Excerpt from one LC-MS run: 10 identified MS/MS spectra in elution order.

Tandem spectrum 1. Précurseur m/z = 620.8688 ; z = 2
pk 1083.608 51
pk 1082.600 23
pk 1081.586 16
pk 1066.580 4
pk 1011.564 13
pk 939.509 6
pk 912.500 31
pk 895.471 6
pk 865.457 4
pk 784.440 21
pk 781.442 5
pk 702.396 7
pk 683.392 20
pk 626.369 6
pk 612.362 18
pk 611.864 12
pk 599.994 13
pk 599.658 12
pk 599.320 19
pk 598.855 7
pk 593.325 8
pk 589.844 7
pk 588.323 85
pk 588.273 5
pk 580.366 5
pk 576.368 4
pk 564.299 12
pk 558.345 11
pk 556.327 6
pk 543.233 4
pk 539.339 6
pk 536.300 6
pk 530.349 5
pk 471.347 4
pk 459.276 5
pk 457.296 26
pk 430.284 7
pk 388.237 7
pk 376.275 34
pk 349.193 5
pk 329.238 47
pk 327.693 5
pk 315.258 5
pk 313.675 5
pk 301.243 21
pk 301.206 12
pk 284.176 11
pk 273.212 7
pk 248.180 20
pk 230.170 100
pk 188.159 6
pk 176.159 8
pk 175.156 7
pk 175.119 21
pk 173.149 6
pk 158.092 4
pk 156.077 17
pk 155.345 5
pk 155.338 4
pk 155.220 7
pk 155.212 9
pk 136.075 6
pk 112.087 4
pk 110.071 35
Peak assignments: 230.170 (tag ion), 329.238 (b1+), 376.275 (y1+), 912.500 (y6+), 457.296 (b2+), 301.243 (a1+), 784.440 (y5+), 683.392 (y4+), 612.362 (parent-H2O++ iso1), 611.864 (parent-H2O++), 558.345 (b3+), 702.396 (b5+), 136.075 (imm(Y)), 539.339 (y2+), 626.369 (y3+), 895.471 (y6-NH3+), 530.349 (a3+), 865.457 (b6+)
What it could be: {"(+229.16)-VQTGSYK(+229.16)": "99%"}
Explained intensity: 41% | Backbone bonds with an ion: 6 of 6 | Protein: Ferrous iron transport protein B (feoB, A0ABX6NLI3) | Taxon: Oceanidesulfovibrio marinus

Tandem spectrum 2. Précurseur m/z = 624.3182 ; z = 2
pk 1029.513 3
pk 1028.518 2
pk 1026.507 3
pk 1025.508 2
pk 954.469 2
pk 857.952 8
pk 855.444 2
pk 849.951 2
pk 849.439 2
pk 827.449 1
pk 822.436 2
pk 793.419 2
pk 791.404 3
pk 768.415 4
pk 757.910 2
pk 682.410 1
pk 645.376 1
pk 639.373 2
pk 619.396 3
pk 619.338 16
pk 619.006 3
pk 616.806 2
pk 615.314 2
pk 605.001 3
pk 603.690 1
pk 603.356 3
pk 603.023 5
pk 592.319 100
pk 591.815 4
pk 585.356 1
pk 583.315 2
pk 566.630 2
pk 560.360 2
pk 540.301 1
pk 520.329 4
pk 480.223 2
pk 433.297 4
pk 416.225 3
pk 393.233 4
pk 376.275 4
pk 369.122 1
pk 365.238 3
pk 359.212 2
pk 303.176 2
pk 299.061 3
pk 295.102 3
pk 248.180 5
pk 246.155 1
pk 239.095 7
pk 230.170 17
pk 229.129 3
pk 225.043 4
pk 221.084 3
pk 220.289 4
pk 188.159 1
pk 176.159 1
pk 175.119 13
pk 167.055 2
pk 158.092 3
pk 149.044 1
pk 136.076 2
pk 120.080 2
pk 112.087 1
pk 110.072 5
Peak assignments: 592.319 (parent-CH4SO++), 230.170 (tag ion), 175.119 (y1+), 768.415 (b4+), 393.233 (b1+), 416.225 (y4-CH4SO+), 365.238 (a1+), 158.092 (y1-NH3+), 791.404 (y7-CH4SO+), 229.129 (y2-NH3+), 136.076 (imm(Y)), 639.373 (b3+), 615.314 (parent-H2O++), 855.444 (b5+), 480.223 (y4+), 120.080 (imm(F)), 540.301 (b2+), 246.155 (y2+), 827.449 (a5+), 112.087 (imm(R-NH3))
What it could be: {"(+229.16)-YFVESM(+15.99)AR": "90%"}
Explained intensity: 56% | Backbone bonds with an ion: 7 of 7

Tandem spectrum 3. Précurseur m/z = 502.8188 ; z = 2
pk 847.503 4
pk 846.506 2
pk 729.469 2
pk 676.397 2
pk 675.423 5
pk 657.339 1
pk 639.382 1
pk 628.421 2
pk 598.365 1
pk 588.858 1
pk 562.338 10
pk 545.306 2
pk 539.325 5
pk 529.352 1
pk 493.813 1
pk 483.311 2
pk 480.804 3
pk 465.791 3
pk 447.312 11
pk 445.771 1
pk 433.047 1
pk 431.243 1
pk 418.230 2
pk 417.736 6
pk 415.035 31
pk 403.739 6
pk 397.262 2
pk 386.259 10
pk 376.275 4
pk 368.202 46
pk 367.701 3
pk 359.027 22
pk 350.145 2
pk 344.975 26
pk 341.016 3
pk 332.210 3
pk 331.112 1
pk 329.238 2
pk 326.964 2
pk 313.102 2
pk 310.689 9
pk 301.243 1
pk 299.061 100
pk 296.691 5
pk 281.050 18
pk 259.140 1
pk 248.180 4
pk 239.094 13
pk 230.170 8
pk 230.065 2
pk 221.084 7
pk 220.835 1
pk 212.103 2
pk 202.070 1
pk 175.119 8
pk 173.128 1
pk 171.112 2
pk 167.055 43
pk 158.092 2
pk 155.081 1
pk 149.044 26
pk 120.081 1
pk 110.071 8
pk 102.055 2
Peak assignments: 175.119 (y1+), 230.170 (tag ion), 676.397 (y6+), 329.238 (b1+), 158.092 (y1-NH3+), 545.306 (y5-H2O+), 628.421 (b4+), 729.469 (b5+), 259.140 (y2-NH3+), 529.352 (b3+), 301.243 (a1+), 493.813 (parent-H2O++)
What it could be: {"(+229.16)-VLSVTTR": "90%"}
Explained intensity: 7% | Backbone bonds with an ion: 5 of 6 | Protein: Transcriptional regulator (DQK91_07960, A0A6P1ZH72) | Taxon: Oceanidesulfovibrio marinus

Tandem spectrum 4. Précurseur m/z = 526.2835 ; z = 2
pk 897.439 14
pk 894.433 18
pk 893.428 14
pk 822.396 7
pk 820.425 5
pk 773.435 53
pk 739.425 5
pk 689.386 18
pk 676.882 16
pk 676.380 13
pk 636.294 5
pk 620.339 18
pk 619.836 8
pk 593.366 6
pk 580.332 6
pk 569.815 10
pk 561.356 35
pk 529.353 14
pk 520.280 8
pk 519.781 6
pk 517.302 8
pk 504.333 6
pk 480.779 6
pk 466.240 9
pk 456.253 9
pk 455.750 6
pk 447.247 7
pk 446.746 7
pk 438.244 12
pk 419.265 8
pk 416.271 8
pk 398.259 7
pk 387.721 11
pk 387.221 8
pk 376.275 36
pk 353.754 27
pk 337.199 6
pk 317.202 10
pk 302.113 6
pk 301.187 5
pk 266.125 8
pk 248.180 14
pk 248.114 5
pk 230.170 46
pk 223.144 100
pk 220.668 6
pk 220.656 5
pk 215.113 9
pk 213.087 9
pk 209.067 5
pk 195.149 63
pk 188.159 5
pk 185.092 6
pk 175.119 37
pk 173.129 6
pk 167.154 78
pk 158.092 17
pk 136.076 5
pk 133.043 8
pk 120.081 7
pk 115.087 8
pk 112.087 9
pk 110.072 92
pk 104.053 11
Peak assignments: 230.170 (tag ion), 175.119 (y1+), 689.386 (b4+), 158.092 (y1-NH3+), 529.353 (b3+), 104.053 (imm(M)), 317.202 (b1+), 112.087 (imm(R-NH3)), 215.113 (y2-NH3+), 416.271 (b2+), 133.043 (imm(C(cam))), 398.259 (b2-H2O+), 636.294 (y5+), 820.425 (b5+)
What it could be: {"(+229.16)-SVLC(+57.02)MGR": "90%"}
Explained intensity: 20% | Backbone bonds with an ion: 6 of 6 | Protein: Adenylosuccinate lyase (DQK91_03255, A0A6P1ZMV8) | Taxon: Oceanidesulfovibrio marinus

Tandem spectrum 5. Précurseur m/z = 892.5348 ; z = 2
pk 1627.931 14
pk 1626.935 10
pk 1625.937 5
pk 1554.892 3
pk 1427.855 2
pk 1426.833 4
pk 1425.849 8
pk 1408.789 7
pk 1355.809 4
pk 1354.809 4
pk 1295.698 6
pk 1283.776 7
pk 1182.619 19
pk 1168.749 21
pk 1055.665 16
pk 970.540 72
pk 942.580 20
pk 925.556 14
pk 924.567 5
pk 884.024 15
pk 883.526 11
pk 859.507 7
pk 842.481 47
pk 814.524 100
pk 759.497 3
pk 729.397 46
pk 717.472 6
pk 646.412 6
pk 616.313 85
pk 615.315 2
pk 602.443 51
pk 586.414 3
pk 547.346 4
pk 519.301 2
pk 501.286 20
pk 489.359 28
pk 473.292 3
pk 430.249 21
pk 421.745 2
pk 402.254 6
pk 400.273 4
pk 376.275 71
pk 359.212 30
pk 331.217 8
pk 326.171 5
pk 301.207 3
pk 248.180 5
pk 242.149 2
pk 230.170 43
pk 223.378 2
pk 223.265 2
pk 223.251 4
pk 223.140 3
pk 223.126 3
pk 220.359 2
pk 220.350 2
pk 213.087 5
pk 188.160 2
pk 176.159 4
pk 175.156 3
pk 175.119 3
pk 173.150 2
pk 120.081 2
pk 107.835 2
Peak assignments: 814.524 (y5+), 616.313 (b4+), 970.540 (b7+), 376.275 (y1+), 602.443 (y3+), 842.481 (b6+), 729.397 (b5+), 230.170 (tag ion), 359.212 (b1+), 489.359 (y2+), 1168.749 (y8+), 430.249 (b2+), 501.286 (b3+), 942.580 (y6+), 1182.619 (b9+), 1055.665 (y7+), 884.024 (parent-NH3++), 925.556 (y6-NH3+), 883.526 (parent-H2O++), 1425.849 (y11+), 331.217 (a1+), 1283.776 (y9+), 1408.789 (b11+), 402.254 (a2+), 1295.698 (b10+), 717.472 (y4+), 326.171 (PDI internal), 213.087 (PD internal), 924.567 (y6-H2O+), 1355.809 (y10+ iso1), 1354.809 (y10+), 473.292 (a3+), 242.149 (LQ internal)
What it could be: {"(+229.16)-EAADLLQPDIIK(+229.16)": "99%"}
Explained intensity: 88% | Backbone bonds with an ion: 11 of 11

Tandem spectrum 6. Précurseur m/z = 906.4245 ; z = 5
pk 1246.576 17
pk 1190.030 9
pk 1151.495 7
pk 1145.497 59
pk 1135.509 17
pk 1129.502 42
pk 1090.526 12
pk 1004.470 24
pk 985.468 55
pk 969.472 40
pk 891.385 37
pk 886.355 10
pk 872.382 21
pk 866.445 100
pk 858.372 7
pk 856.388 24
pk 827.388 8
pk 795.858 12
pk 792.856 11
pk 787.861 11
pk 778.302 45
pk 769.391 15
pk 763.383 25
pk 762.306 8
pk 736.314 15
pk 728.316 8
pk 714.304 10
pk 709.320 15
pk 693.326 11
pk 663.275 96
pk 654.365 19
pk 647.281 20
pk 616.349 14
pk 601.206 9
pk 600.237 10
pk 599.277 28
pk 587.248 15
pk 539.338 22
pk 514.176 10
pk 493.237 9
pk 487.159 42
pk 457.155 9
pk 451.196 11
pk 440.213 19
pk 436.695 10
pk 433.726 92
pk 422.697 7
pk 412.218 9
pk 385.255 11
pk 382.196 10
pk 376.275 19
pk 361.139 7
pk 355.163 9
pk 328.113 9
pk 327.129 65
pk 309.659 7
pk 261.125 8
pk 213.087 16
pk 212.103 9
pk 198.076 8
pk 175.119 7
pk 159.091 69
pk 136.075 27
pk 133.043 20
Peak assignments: 866.445 (y5+), 433.726 (y5++), 159.091 (imm(W)), 136.075 (imm(Y)), 763.383 (b5+), 539.338 (y2+), 133.043 (imm(C(cam))), 376.275 (y1+), 654.365 (y3+), 1246.576 (b21++), 769.391 (y4+), 616.349 (b4+), 1090.526 (b8+), 795.858 (y11-NH3++), 1190.030 (b20++), 457.155 (PDED internal), 328.113 (PDD internal)
What it could be: {"(+229.16)-GSEIM(+15.99)PTEPYLLGSHSGC(+57.02)C(+57.02)GIWVSGPDEDWVPDDYK(+229.16)": "90%"}
Explained intensity: 34% | Backbone bonds with an ion: 10 of 35 | Protein: Adenylyl-sulfate reductase subunit alpha (DQK91_00230, A0A6P1ZPA3) | Taxon: Oceanidesulfovibrio marinus
Likely also present: (+229.16)-TAC(+57.02)M(+15.99)YIC(+57.02)PNDLMILDPDEM(+15.99)R (3+, m/z 907.08): 175.119 (y1+), 451.196 (y3+), 663.275 (y5+), 709.320 (b4+), 778.302 (y6+), 872.382 (b5+), 891.385 (y7+), 985.468 (b6+), 1004.470 (y8+), 1135.509 (y9+), 1145.497 (b7+)

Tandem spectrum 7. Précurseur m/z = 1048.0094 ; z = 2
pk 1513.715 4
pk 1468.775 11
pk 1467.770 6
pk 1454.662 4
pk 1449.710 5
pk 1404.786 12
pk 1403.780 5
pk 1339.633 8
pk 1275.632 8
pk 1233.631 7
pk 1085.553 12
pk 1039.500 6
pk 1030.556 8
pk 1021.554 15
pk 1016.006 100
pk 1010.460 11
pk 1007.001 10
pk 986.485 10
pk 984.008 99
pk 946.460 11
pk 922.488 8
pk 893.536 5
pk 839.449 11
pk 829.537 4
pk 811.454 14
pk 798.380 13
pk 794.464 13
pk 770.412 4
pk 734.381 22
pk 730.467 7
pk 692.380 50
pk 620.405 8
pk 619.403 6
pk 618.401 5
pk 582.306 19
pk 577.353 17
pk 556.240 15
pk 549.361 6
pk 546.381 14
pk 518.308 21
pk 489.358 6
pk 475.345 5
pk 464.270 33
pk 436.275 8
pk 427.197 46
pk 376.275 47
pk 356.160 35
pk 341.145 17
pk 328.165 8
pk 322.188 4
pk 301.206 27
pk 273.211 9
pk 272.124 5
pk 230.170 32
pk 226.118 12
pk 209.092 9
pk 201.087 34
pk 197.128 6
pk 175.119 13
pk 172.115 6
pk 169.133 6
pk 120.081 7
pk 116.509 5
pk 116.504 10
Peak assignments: 1016.006 (parent-CH4SO++), 692.380 (b4+), 464.270 (b2+), 230.170 (tag ion), 301.206 (b1+), 734.381 (y6-CH4SO+), 518.308 (y4-CH4SO+), 582.306 (y4+), 577.353 (b3+), 1021.554 (b7-CH4SO+), 811.454 (a5+), 175.119 (y1+), 798.380 (y6+), 1085.553 (b7+), 839.449 (b5+), 1010.460 (y8+), 946.460 (y8-CH4SO+), 986.485 (b6+), 273.211 (a1+), 436.275 (a2+), 1339.633 (y11-CH4SO+), 922.488 (b6-CH4SO+), 120.081 (imm(F)), 1233.631 (b9-CH4SO+), 549.361 (a3+), 1039.500 (parent-NH3++), 1449.710 (b11-CH4SO+), 1454.662 (y12-CH4SO+), 322.188 (y2+), 1513.715 (b11+)
What it could be: {"(+229.16)-AYIDFM(+15.99)VPDTDLM(+15.99)FR": "99%"}
Explained intensity: 50% | Backbone bonds with an ion: 11 of 14 | Protein: Outer membrane homotrimeric porin (DQK91_00960, A0A6P1ZL49) | Taxon: Oceanidesulfovibrio marinus

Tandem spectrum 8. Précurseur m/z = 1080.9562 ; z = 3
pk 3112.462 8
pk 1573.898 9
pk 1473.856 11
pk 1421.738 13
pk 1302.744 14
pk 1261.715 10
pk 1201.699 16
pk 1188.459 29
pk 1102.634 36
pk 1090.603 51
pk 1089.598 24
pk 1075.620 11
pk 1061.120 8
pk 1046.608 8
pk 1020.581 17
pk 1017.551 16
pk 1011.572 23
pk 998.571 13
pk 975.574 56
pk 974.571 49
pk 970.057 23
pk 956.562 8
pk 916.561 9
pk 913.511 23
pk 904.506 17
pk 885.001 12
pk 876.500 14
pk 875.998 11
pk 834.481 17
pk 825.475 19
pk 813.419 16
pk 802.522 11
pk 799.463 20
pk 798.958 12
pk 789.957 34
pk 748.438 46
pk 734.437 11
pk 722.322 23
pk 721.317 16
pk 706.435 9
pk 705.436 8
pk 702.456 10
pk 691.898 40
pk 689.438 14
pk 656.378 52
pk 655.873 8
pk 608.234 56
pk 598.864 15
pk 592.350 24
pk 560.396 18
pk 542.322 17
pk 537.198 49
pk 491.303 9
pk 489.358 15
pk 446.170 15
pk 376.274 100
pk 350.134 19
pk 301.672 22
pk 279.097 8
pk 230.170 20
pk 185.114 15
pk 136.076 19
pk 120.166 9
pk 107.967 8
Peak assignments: 376.274 (y1+), 656.378 (b7++), 748.438 (b9++), 691.898 (b8++), 1102.634 (y8+), 789.957 (b10-H2O++), 592.350 (y9-H2O++), 1011.572 (b15-H2O++), 913.511 (b13++), 970.057 (b14++), 230.170 (tag ion), 799.463 (b10++ iso1), 825.475 (b11-H2O++), 560.396 (y3+), 834.481 (b11++), 1020.581 (b15++), 542.322 (b5++), 904.506 (b13-H2O++), 1201.699 (y9+), 598.864 (b6++), 489.358 (y2+), 689.438 (y4+), 876.500 (b12-H2O++ iso1), 1302.744 (y10+), 885.001 (b12++), 798.958 (b10++), 802.522 (y5+), 875.998 (b12-H2O++), 702.456 (b2+), 916.561 (y6+), 1573.898 (y13+)
What it could be: {"(+229.16)-K(+229.16)DMLHLDALTATGLTVGENLEALK(+229.16)": "99%"}
Explained intensity: 53% | Backbone bonds with an ion: 19 of 23 | Protein: Dihydroxy-acid dehydratase (ilvD, A0A6P1ZKK4) | Taxon: Oceanidesulfovibrio marinus

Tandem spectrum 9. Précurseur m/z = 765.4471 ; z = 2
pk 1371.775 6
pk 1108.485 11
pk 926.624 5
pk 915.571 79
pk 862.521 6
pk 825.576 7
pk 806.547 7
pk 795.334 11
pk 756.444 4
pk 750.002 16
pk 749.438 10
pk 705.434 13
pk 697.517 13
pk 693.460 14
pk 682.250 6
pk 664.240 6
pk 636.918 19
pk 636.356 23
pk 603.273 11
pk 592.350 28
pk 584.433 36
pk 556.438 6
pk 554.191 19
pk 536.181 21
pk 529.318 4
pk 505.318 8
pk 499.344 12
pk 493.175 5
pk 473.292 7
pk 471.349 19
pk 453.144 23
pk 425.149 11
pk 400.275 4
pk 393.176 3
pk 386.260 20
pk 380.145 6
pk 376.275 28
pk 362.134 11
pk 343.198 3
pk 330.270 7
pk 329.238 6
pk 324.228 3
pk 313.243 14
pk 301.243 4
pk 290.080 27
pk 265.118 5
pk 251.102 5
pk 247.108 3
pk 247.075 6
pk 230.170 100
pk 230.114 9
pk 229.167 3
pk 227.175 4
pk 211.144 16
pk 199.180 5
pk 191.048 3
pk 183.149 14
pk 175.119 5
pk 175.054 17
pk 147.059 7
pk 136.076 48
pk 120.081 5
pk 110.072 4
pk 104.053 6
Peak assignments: 230.170 (tag ion), 376.275 (y1+), 104.053 (imm(M)), 329.238 (b1+), 120.081 (imm(F)), 400.275 (b2+), 301.243 (a1+), 529.318 (b3+), 756.444 (parent-H2O++)
What it could be: {"(+229.16)-VAEFMSLFK(+229.16)": "90%"}
Explained intensity: 19% | Backbone bonds with an ion: 4 of 8 | Protein: Periplasmic [NiFe] hydrogenase large subunit (DQK91_07035, A0A6P1ZIP9) | Taxon: Oceanidesulfovibrio marinus

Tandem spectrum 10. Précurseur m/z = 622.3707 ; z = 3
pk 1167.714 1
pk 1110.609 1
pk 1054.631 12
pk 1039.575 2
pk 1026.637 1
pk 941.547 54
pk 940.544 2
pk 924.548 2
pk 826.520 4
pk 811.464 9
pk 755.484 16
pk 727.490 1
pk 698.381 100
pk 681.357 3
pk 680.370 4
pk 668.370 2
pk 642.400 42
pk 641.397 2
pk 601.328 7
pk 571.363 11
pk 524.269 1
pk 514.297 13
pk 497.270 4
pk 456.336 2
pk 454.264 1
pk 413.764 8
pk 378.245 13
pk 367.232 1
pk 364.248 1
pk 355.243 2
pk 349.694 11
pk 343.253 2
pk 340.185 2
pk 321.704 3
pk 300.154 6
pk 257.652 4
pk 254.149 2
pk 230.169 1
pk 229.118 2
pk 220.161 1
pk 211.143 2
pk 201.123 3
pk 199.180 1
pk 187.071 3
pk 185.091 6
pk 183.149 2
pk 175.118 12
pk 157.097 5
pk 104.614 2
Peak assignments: 698.381 (y6+), 941.547 (b7+), 642.400 (b4+), 755.484 (b5+), 514.297 (y4+), 175.118 (y1+), 1054.631 (b8+), 349.694 (y6++), 571.363 (b3+), 811.464 (y7+), 601.328 (y5+), 185.091 (PS internal), 300.154 (LDA internal), 157.097 (PS-CO internal), 680.370 (y6-H2O+), 257.652 (y4++), 826.520 (b6+), 497.270 (y4-NH3+), 187.071 (DA internal), 201.123 (LD-CO internal), 681.357 (y6-NH3+), 343.253 (b1+), 456.336 (b2+), 1039.575 (y9+), 183.149 (LP-CO internal), 340.185 (PLE internal), 924.548 (y8+), 211.143 (LP internal), 229.118 (LD internal), 230.169 (tag ion), 1167.714 (b9+), 727.490 (a5+), 1110.609 (y10+), 1026.637 (a8+), 524.269 (PSPLE internal), 454.264 (y8-NH3++)
What it could be: {"(+229.16)-LLDAIADLLPSPLER": "99%"}
Explained intensity: 90% | Backbone bonds with an ion: 12 of 14 | Protein: Elongation factor G (fusA, A0A6P1ZPD8) | Taxon: Oceanidesulfovibrio marinus

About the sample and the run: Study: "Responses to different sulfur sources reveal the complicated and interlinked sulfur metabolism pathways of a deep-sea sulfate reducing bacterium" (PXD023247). The sample derives from Oceanidesulfovibrio marinus. Digested with trypsin. How were the spectra acquired? On Q Exactive Plus, using HCD.